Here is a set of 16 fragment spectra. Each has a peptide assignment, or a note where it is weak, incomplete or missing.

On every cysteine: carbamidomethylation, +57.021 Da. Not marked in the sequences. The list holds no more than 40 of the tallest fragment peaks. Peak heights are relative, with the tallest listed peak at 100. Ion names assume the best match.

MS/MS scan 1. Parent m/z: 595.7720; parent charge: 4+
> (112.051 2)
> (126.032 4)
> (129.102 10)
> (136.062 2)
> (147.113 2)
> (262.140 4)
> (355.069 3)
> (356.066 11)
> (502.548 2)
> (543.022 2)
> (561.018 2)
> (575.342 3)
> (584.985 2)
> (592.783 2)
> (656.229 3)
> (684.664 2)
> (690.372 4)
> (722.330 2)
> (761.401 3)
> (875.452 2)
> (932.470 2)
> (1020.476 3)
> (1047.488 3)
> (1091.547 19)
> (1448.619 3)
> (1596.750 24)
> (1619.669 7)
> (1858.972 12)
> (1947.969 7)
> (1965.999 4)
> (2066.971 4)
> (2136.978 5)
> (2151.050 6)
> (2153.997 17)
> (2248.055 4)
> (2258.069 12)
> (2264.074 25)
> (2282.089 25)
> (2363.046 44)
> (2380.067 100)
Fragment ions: 147.113: y1 +K | 262.140: y2 +D | 575.342: y5 +SLL | 690.372: y6 +D | 761.401: y7 +A | 875.452: y8 +N | 932.470: y9 +G | 1047.488: y10 +D | 592.783: y11^2 +H | 1596.750: y15 | 656.229: b6 | 1448.619: b13 | 502.548: b14^3 +G | 1619.669: b15 +N | 129.102: y1-H2O | 2066.971: y20-H3PO4 | 2153.997: y21-H3PO4 | 2380.067: precursor
Suggested sequence: KSS[Phospho]TGDKPESVHDGNADSLLDK (uncertain) or KS[Phospho]STGDKPESVHDGNADSLLDK (outside chance) or KSST[Phospho]GDKPESVHDGNADSLLDK (outside chance)
The peaks do not settle the modification site.
From protein: E3 SUMO-protein ligase RanBP2-like (A0A913XRX9)
Precursor neutral mass: 2379.059 Da

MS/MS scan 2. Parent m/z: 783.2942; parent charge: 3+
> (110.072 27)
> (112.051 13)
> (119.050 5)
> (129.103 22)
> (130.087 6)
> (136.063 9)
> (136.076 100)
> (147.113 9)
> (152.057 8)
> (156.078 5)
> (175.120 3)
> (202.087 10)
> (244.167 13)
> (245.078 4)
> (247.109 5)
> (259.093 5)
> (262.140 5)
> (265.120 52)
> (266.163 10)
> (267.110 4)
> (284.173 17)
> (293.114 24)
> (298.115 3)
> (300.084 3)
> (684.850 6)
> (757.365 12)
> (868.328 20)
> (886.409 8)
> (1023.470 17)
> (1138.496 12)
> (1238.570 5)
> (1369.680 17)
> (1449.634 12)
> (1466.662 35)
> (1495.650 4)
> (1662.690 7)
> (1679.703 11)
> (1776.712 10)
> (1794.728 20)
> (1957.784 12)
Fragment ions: 147.113: y1 +K | 284.173: y2 +H | 757.365: y6 | 886.409: y7 +E | 1023.470: y8 +H | 1138.496: y9 +D | 1495.650: y12 +EEV | 293.114: b2 +YE | 129.103: y1-H2O | 130.087: y1-NH3 | 266.163: y2-H2O | 1679.703: y14-H3PO4 | 1794.728: y15-H3PO4 | 1957.784: y16-H3PO4 | 265.120: a2 | 245.078: internal DE | 259.093: internal EE | 267.110: internal HE | 110.072: H immonium | 136.076: Y immonium
Suggested sequence: YEYDS[Phospho]DEEVDHEGTWEHK (favoured) or YEY[Phospho]DSDEEVDHEGTWEHK (outside chance)
The peaks do not settle the modification site.
Precursor neutral mass: 2346.861 Da

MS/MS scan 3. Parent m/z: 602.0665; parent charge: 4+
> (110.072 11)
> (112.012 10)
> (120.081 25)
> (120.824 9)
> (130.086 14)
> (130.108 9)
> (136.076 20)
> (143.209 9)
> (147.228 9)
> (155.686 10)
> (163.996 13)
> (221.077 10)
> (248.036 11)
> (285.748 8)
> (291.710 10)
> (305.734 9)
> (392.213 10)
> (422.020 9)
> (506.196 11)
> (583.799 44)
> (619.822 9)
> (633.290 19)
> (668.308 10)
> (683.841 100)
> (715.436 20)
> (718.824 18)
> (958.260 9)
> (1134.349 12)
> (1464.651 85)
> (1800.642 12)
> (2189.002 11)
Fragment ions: 715.436: y6 | 668.308: b12^2 | 1464.651: b13 +E | 130.086: y1-NH3 | 583.799: b11-H3PO4^2 | 683.841: b13-H3PO4^2
Suggested sequence: VRSESGRPLS[Phospho]DAEILEQVIVK (outside chance) or VRSES[Phospho]GRPLSDAEILEQVIVK (outside chance) or VRS[Phospho]ESGRPLSDAEILEQVIVK (outside chance)
The peaks do not settle the modification site.
Precursor neutral mass: 2404.237 Da

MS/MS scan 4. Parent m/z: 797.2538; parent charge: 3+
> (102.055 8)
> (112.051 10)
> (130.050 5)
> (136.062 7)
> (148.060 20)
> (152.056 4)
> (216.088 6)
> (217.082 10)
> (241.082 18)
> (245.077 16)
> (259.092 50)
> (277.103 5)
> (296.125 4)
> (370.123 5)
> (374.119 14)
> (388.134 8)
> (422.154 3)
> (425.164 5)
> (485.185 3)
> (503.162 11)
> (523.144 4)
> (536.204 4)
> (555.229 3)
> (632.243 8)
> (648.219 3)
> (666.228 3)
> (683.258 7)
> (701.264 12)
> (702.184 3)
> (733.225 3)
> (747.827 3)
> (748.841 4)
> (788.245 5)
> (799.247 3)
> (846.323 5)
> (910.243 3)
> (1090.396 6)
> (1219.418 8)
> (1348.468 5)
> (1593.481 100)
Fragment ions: 259.092: b2 +EE | 388.134: b3 +E | 503.162: b4 +D | 241.082: b2-H2O | 370.123: b3-H2O | 102.055: a1 | 374.119: internal EED
Suggested sequence: EEEDT[Phospho]S[Phospho]EHNEDHPM[Oxidation]EDDR (uncertain)
Precursor neutral mass: 2388.740 Da

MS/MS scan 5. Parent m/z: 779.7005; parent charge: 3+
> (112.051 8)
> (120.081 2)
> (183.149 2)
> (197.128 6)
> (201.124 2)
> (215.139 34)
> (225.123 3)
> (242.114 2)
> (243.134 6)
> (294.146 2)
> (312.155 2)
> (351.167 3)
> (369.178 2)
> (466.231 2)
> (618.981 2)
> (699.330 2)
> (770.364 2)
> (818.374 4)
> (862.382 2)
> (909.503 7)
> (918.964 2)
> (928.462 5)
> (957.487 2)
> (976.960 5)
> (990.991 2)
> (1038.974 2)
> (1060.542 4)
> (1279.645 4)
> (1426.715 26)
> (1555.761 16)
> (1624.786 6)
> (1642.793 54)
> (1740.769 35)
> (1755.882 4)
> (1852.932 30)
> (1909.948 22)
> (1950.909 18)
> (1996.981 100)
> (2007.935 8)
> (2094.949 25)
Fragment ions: 909.503: y8 | 1740.769: y15 | 1950.909: y17 +PL | 2007.935: y18 +G | 2094.949: y19 +S | 243.134: b2 +EI | 1279.645: y12-H3PO4 | 1426.715: y13-H3PO4 | 1555.761: y14-H3PO4 | 818.374: y14-H2O^2 | 1642.793: y15-H3PO4 | 862.382: y15-NH3^2 | 1755.882: y16-H3PO4 | 1852.932: y17-H3PO4 | 1909.948: y18-H3PO4 | 1996.981: y19-H3PO4 | 1038.974: y19-H2O^2 | 225.123: b2-H2O | 312.155: b3-H2O | 369.178: b4-H2O | 466.231: b5-H2O | 215.139: a2 | 201.124: internal IS | 242.114: internal SGP | 120.081: F immonium
Suggested sequence: EISGPLSEFS[Phospho]VSDVGNNPRPR (uncertain) or EISGPLSEFSVS[Phospho]DVGNNPRPR (outside chance) or EISGPLS[Phospho]EFSVSDVGNNPRPR (outside chance)
The peaks do not settle the modification site.
From protein: Dual serine/threonine and tyrosine protein kinase (A0A913YC58)
Precursor neutral mass: 2336.080 Da

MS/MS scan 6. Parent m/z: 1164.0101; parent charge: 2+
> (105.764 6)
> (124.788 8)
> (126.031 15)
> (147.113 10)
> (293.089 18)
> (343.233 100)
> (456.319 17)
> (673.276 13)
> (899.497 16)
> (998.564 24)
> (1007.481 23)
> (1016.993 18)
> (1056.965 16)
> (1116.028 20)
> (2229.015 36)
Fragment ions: 147.113: y1 +K | 343.233: y3 +PV | 456.319: y4 +I | 899.497: y8 | 998.564: y9 +V | 1007.481: y20-H3PO4^2
Suggested sequence: AGSPS[Phospho]GSM[Oxidation]TGDEGVVDVNDIPVK (outside chance) or AGSPSGS[Phospho]M[Oxidation]TGDEGVVDVNDIPVK (outside chance) or AGSPSGSM[Oxidation]T[Phospho]GDEGVVDVNDIPVK (outside chance) or AGS[Phospho]PSGSM[Oxidation]TGDEGVVDVNDIPVK (outside chance)
The peaks do not settle the modification site.
From protein: Uncharacterized protein (A0A913XH33)
Precursor neutral mass: 2326.006 Da

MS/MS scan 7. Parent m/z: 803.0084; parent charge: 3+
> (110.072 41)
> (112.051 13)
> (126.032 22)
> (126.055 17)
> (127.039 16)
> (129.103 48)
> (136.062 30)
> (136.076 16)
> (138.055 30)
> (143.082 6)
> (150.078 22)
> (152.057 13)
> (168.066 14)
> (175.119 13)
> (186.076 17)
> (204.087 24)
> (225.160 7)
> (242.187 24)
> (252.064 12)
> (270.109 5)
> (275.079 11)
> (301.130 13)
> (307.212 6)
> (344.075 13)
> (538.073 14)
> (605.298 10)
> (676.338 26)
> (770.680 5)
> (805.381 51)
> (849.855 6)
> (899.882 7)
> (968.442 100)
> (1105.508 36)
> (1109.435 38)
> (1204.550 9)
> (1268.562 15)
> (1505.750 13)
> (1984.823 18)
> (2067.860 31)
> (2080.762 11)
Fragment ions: 175.119: y1 +R | 605.298: y5 | 676.338: y6 +A | 805.381: y7 +E | 968.442: y8 +Y | 1105.508: y9 +H | 1268.562: y10 +Y | 899.882: y15^2 | 1984.823: y17 +GE | 242.187: b2 +KL | 2067.860: y18-H3PO4 | 225.160: b2-NH3 | 1204.550: b11-H3PO4 | 301.130: internal YH | 110.072: H immonium | 136.076: Y immonium
Suggested sequence: KLT[Phospho]GETNGEEYHYEATQSNR (probable)
Elemental formula: C97H148N29O41P
From protein: Uncharacterized protein (A0A913YK70)
Precursor neutral mass: 2406.003 Da
Residues whose order the peaks leave open: K1-L2, G4-E5, T6-E10, T16-N19

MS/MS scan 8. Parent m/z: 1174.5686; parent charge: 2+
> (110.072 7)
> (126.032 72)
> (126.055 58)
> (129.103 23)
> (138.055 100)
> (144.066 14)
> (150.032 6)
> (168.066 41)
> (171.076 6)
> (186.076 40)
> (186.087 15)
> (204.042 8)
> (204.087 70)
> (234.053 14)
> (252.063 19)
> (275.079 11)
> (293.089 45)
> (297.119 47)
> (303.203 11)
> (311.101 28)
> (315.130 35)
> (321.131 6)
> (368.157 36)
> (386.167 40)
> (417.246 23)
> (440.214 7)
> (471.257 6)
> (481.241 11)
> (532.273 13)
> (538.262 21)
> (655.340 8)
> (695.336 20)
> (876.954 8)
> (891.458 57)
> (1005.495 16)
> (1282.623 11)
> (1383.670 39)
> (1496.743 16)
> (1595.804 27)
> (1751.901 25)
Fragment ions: 303.203: y3 +GVK | 417.246: y4 +N | 532.273: y5 +D | 695.336: y6 +Y | 891.458: y8 +PV | 1005.495: y9 +N | 315.130: b3 +EGQ | 386.167: b4 +A | 655.340: b7 +IGV | 129.103: y1-H2O | 1282.623: y12-H3PO4 | 1383.670: y13-H3PO4 | 1496.743: y14-H3PO4 | 1751.901: y17-H3PO4 | 297.119: b3-H2O | 368.157: b4-H2O | 481.241: b5-H2O | 538.262: b6-H2O | 186.087: internal GQ | 110.072: H immonium
Suggested sequence: EGQAIGVVITAS[Phospho]HNPVYDNGVK (probable)
Elemental formula: C99H159N28O36P
From protein: Phosphoacetylglucosamine mutase (A0A913Y410)
Precursor neutral mass: 2347.123 Da
Residues whose order the peaks leave open: E1-Q3, I5-V7, V8-H13, P15-V16, G20-K22

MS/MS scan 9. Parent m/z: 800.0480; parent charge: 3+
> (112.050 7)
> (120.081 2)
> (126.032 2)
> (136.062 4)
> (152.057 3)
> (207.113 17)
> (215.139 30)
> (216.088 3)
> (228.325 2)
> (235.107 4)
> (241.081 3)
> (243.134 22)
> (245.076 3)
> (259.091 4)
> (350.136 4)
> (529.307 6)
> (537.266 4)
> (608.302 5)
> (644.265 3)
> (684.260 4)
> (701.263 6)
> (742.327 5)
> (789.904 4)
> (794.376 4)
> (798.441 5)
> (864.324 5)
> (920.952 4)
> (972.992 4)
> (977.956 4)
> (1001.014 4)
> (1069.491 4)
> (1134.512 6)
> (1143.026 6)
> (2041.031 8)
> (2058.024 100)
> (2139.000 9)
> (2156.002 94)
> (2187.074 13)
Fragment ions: 529.307: y4 | 977.956: y16^2 | 2156.002: y19 +GGS | 1143.026: y20^2 +E | 243.134: b2 +LE | 1134.512: b11 | 1001.014: y18-H3PO4^2 | 2058.024: y19-H3PO4 | 2139.000: y19-NH3 | 1069.491: y19-H2O^2 | 2187.074: y20-H3PO4 | 215.139: a2 | 794.376: precursor-NH3^3 | 350.136: internal SDF | 120.081: F immonium
Suggested sequence: LEGGSDFDLSILDRSPS[Phospho]PERK (uncertain) or LEGGSDFDLSILDRS[Phospho]PSPERK (uncertain) or LEGGSDFDLS[Phospho]ILDRSPSPERK (outside chance)
The peaks do not settle the modification site.
Precursor neutral mass: 2397.122 Da

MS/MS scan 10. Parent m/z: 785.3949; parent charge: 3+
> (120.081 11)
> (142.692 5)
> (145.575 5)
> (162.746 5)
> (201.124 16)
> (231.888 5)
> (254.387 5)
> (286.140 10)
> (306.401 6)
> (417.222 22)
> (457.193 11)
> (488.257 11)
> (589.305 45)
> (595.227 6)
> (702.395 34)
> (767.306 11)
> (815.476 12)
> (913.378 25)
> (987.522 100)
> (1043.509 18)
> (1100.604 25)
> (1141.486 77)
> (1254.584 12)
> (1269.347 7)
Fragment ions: 417.222: y4 | 488.257: y5 +A | 589.305: y6 +T | 702.395: y7 +L | 815.476: y8 +L | 987.522: y10 +GD | 1100.604: y11 +I | 913.378: b8 | 457.193: b8^2 | 1141.486: b10 +ID | 1254.584: b11 +I | 595.227: b5-H2O | 767.306: b7-H2O | 1043.509: b10-H3PO4 | 286.140: internal IGD
Suggested sequence: RTS[Phospho]TSTAQIDIIGDLLTAGANR (outside chance) or RTSTS[Phospho]TAQIDIIGDLLTAGANR (outside chance) or RT[Phospho]STSTAQIDIIGDLLTAGANR (outside chance) or RTST[Phospho]STAQIDIIGDLLTAGANR (outside chance)
The peaks do not settle the modification site.
From protein: Uncharacterized protein (A0A913XEA6)
Precursor neutral mass: 2353.163 Da

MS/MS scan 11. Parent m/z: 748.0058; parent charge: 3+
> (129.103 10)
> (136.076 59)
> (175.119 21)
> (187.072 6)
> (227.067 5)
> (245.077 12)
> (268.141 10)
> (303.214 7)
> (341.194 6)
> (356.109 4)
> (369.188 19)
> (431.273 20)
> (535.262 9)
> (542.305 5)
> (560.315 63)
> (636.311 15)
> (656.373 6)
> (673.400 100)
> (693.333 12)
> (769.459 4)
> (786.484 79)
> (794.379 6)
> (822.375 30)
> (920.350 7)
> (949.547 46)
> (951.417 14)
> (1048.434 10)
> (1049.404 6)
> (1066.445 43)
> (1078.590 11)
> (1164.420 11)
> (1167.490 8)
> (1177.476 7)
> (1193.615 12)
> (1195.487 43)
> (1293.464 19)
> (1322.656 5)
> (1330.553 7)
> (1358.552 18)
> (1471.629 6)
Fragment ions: 175.119: y1 +R | 303.214: y2 +K | 431.273: y3 +Q | 560.315: y4 +E | 673.400: y5 +I | 786.484: y6 +L | 949.547: y7 +Y | 1078.590: y8 +E | 1193.615: y9 +D | 1322.656: y10 +E | 268.141: b2 +[Gln->pyro-Glu]-QR | 369.188: b3 +T | 920.350: b8 | 1164.420: b10 +ED | 1293.464: b11 +E | 542.305: y4-H2O | 656.373: y5-NH3 | 769.459: y6-NH3 | 535.262: b5-H3PO4 | 636.311: b6-H3PO4 | 693.333: b7-H3PO4 | 822.375: b8-H3PO4 | 951.417: b9-H3PO4 | 1066.445: b10-H3PO4 | 1195.487: b11-H3PO4 | 1358.552: b12-H3PO4 | 1471.629: b13-H3PO4 | 341.194: a3 | 187.072: internal GE | 227.067: internal ED-H2O | 245.077: internal ED | 136.076: Y immonium
Suggested sequence: [Gln->pyro-Glu]-QRTPS[Phospho]TGEEDEYLIEQKR (favoured) or [Gln->pyro-Glu]-QRTPST[Phospho]GEEDEYLIEQKR (outside chance)
The peaks do not settle the modification site.
From protein: Coiled-coil domain-containing protein 93 (A0A913Y9I0)
Precursor neutral mass: 2240.996 Da

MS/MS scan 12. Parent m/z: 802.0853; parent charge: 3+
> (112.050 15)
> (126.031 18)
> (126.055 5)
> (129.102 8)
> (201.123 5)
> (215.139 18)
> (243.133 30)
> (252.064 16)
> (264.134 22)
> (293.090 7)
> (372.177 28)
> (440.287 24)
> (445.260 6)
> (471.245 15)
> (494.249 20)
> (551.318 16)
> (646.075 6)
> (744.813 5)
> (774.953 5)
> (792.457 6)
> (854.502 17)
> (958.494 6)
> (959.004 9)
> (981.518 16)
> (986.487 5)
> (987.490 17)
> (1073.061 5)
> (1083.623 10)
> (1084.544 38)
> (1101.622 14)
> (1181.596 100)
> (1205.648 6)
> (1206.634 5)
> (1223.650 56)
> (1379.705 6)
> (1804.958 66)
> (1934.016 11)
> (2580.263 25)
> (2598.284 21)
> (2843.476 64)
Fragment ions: 440.287: y4 | 987.490: y9 | 494.249: y9^2 | 1084.544: y10 +P | 1181.596: y11 +P | 1379.705: y13 +PT | 1804.958: y17 | 1934.016: y18 +E | 243.133: b2 +LE | 372.177: b3 +E | 471.245: b4 +V | 1223.650: b11 | 129.102: y1-H2O | 792.457: y8-H3PO4 | 445.260: y9-H3PO4^2 | 1083.623: y11-H3PO4 | 958.494: y18-H2O^2 | 1205.648: b11-H2O | 1206.634: b11-NH3 | 215.139: a2 | 959.004: y18-H2O^2 iso1
Suggested sequence: LEEVEPVKTPTPPPPSVS[Phospho]PPVK (favoured) or LEEVEPVKTPTPPPPS[Phospho]VSPPVK (outside chance)
The peaks do not settle the modification site.
From protein: Eukaryotic translation initiation factor 4 gamma 2 (A0A913Y3F8)
Precursor neutral mass: 2403.234 Da

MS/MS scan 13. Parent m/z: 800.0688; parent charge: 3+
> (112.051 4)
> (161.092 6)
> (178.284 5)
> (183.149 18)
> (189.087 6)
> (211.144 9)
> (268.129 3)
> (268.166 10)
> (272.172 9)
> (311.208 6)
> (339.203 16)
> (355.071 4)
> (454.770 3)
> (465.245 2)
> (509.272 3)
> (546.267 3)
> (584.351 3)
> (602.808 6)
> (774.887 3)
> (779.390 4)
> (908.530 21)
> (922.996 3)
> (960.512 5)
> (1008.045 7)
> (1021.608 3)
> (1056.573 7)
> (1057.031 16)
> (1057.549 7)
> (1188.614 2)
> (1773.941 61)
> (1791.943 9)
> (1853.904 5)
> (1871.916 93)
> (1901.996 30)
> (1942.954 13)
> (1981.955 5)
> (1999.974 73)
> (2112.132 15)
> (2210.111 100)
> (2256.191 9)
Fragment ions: 272.172: y2 +PR | 584.351: y5 +QAI | 908.530: y8 +PNL | 454.770: y8^2 | 1021.608: y9 +L | 1188.614: y10 +S[Phospho] | 1871.916: y17 | 1942.954: y18 +A | 1999.974: y19 +G | 1057.031: y20^2 +L | 2210.111: y21 +P | 189.087: b2 +TS | 1773.941: y17-H3PO4 | 1853.904: y17-H2O | 922.996: y18-H3PO4^2 | 1901.996: y19-H3PO4 | 1981.955: y19-H2O | 1008.045: y20-H3PO4^2 | 2112.132: y21-H3PO4 | 1056.573: y21-H3PO4^2 | 268.129: b3-H2O | 509.272: b6-H2O | 161.092: a2 | 183.149: internal PL-CO | 211.144: internal PL | 268.166: internal PLG | 339.203: internal PLGA
Suggested sequence: TSPLGAPGSTFGHS[Phospho]LPNLQAIPR (probable)
Elemental formula: C103H165N30O34P
From protein: Histone deacetylase (A0A913YBR8)
Precursor neutral mass: 2397.185 Da
Residues whose order the peaks leave open: T1-S2, P7-H13, P16-L18, Q19-I21, P22-R23

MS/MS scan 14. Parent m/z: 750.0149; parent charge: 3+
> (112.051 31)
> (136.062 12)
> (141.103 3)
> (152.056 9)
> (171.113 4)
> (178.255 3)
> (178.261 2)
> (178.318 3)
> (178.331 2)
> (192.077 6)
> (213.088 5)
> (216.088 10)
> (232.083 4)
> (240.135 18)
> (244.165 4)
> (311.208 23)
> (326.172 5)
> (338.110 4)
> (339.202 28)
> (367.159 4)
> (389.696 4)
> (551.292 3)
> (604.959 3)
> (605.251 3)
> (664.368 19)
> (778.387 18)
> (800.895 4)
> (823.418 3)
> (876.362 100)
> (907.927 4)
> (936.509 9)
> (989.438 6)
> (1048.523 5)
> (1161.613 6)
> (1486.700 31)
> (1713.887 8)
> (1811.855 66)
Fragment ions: 244.165: y2 +PK | 605.251: y5 +GHS[Phospho] | 876.362: y8 +PSS | 989.438: y9 +L | 1486.700: y14 | 1811.855: y17 +PDI | 171.113: b2 +LG | 338.110: b3 +S[Phospho] | 778.387: y8-H3PO4 | 389.696: y8-H3PO4^2 | 1713.887: y17-H3PO4 | 240.135: b3-H3PO4 | 339.202: b4-H3PO4 | 664.368: b7-H3PO4 | 1048.523: b11-H3PO4 | 1161.613: b12-H3PO4 | 213.088: internal PD | 326.172: internal PDI
Suggested sequence: LGS[Phospho]VPDIPAESLLPSSGHS[Phospho]PK (probable)
Elemental formula: C92H152N24O37P2
From protein: Uncharacterized protein (A0A913Y7Q5)
Precursor neutral mass: 2247.023 Da
Residues whose order the peaks leave open: L1-G2, P5-I7, P8-L12, P14-S16, G17-S19, P20-K21

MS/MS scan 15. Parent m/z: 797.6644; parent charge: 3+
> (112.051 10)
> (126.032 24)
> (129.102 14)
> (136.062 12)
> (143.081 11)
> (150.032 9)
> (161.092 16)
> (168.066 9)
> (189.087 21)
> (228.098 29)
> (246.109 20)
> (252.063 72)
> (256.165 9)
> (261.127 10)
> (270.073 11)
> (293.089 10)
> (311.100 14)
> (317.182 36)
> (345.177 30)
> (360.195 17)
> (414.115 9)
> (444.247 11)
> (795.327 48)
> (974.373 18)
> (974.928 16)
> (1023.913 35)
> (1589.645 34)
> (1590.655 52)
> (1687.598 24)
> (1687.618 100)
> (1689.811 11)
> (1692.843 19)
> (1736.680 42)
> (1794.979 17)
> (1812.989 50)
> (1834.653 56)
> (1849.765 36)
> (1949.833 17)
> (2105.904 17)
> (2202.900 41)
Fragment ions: 1687.618: y14 | 1834.653: y15 +M[Oxidation] | 974.373: y16^2 +I | 1023.913: y17^2 +V | 2202.900: y19 +GV | 189.087: b2 +ST | 246.109: b3 +G | 345.177: b4 +V | 444.247: b5 +V | 129.102: y1-H2O | 1589.645: y14-H3PO4 | 795.327: y14-H3PO4^2 | 1736.680: y15-H3PO4 | 1849.765: y16-H3PO4 | 974.928: y17-H3PO4^2 | 228.098: b3-H2O | 161.092: a2 | 317.182: a4 | 256.165: internal GVV | 261.127: internal IM[Oxidation] | 360.195: internal VIM[Oxidation] | 1590.655: y14-H3PO4 iso1
Suggested sequence: STGVVIM[Oxidation]PTGES[Phospho]DDEEDEEKK (favoured) or STGVVIM[Oxidation]PT[Phospho]GESDDEEDEEKK (outside chance)
The peaks do not settle the modification site.
From protein: PRKC apoptosis WT1 regulator protein (A0A913XDH6)
Precursor neutral mass: 2389.971 Da

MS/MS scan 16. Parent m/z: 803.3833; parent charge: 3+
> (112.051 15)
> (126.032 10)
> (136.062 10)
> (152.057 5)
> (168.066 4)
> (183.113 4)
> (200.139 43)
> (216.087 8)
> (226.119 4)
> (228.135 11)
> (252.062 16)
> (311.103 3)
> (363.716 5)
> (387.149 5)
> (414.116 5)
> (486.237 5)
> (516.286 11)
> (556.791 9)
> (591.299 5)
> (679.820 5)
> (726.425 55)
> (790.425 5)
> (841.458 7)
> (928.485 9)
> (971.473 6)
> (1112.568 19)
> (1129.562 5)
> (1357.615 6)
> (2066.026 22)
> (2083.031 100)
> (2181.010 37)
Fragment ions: 516.286: y5 | 726.425: y7 +PL | 363.716: y7^2 | 841.458: y8 +D | 928.485: y9 +S | 1112.568: y11 +PS | 556.791: y11^2 | 2181.010: y21 | 228.135: b2 +NL | 790.425: b7 | 1129.562: b11 | 591.299: y12-H3PO4^2 | 2083.031: y21-H3PO4 | 200.139: a2 | 226.119: internal PQ | 387.149: internal PSSD
Suggested sequence: NLPQLHSPGGQS[Phospho]PSSDPLGANVR (probable)
Elemental formula: C98H159N32O37P
Precursor neutral mass: 2407.128 Da
Residues whose order the peaks leave open: N1-L2, P3-S7, P8-Q11, P13-S14, P17-L18, G19-R23

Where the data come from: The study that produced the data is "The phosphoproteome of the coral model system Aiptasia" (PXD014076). The origin of the sample is Exaiptasia diaphana. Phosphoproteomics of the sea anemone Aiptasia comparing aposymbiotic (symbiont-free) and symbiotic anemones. Digestion of the proteins employed trypsin. Processing: isotope clusters collapsed and converted to charge 1; other peaks left as measured.